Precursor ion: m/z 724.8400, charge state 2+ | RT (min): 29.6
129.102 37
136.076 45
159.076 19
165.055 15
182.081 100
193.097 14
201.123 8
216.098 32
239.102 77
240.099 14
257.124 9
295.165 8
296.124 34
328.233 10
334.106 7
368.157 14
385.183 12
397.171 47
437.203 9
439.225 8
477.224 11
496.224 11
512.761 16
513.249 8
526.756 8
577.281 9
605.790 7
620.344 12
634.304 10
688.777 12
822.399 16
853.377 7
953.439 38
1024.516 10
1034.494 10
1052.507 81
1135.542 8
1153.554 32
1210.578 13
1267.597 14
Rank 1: KAKYESDMVTGGY
Certainty: 0.99
Error: +0.1 ppm | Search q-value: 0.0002 | Protein: Leucine-rich PPR motif-containing protein, mitochondrial (LRPPRC, P42704) | Residues: 702-714 | Protein's organism: Homo sapiens | Order taken from the database: K1-K3, Y4-E5, S6-D7
Identified fragments:
182.08 y_1
1052.51 b_9
239.10 y_2
397.17 y_4
136.08 immonium Y
953.44 b_8
296.12 y_3
1153.55 b_10
216.10 internal-TGG
159.08 internal-TG
822.40 b_7
1267.60 b_12
1210.58 b_11
620.34 b_5
477.22 b_8^2
1034.49 b_9-18
634.30 b_12^2
328.23 b_3
1024.52 a_9
577.28 b_10^2
201.12 internal-VT
1135.54 b_10-18
526.76 b_9^2
605.79 b_11^2
334.11 internal-SDM

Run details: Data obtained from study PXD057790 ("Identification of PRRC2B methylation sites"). The sample originates from Homo sapiens. Experimental condition: strain: HEK 293T; extract: chymotrypsin digest. The proteins underwent chymotrypsin digestion. Precursors were fragmented using HCD; instrument: Q Exactive.